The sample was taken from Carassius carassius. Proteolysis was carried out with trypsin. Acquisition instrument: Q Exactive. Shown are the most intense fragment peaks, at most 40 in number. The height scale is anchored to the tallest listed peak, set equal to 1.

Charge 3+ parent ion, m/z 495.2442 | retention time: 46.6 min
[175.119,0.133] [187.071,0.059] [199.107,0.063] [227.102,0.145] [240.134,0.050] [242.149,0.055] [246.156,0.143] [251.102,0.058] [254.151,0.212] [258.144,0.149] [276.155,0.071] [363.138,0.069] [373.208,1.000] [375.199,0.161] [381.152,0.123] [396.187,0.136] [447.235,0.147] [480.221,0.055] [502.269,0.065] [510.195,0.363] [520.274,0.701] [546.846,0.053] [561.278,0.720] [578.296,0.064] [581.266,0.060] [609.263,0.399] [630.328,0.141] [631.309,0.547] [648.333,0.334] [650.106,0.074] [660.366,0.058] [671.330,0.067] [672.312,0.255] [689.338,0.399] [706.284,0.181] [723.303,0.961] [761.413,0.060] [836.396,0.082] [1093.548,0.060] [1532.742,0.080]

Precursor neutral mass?
Neutral mass = 3 × (m/z − 1.00728) = 1482.711 Da.

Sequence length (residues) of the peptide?
Its length is 12 residues.

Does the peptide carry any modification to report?
No, nothing to report.

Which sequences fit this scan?
NEHEVNIQFPEK, 99%

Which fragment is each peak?
276.155  y2
373.208  y3
520.274  y4
648.333  y5
761.413  y6
381.152  b3
510.195  b4
609.263  b5
723.303  b6
836.396  b7
258.144  y2-H2O
502.269  y4-H2O
630.328  y5-H2O
631.309  y5-NH3
363.138  b3-H2O
706.284  b6-NH3
581.266  a5
199.107  internal-PE-CO
227.102  internal-PE
242.149  internal-IQ
480.221  internal-HEVN